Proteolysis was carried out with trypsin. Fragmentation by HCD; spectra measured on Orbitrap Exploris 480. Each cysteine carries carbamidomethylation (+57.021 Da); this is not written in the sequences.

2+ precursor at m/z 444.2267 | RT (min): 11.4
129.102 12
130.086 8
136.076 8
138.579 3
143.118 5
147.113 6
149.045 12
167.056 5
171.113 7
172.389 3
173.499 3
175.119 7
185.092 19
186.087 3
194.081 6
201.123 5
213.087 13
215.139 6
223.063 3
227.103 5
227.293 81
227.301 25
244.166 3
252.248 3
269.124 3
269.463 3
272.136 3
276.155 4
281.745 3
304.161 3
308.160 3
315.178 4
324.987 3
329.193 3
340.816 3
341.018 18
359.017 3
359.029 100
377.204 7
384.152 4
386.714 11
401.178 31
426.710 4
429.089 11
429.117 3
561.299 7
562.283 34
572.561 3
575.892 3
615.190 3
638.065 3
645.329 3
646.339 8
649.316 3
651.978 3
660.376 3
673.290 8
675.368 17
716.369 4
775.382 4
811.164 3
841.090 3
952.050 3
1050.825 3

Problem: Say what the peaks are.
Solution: y1 147.11, y2 276.16, y3 377.20, y5 562.28, y6 675.37, y7^2 386.71, b2 213.09, y1-H2O 129.10, y1-NH3 130.09, b3-H2O 308.16, a2 185.09

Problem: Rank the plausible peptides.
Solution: DPLGQTEK
Estimated probability: 99%
Alternative assignments: nothing close

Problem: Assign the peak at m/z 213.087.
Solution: m/z 213.087: b2, the first 2 residues (DP), charge 1+.

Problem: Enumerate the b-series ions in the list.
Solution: b2.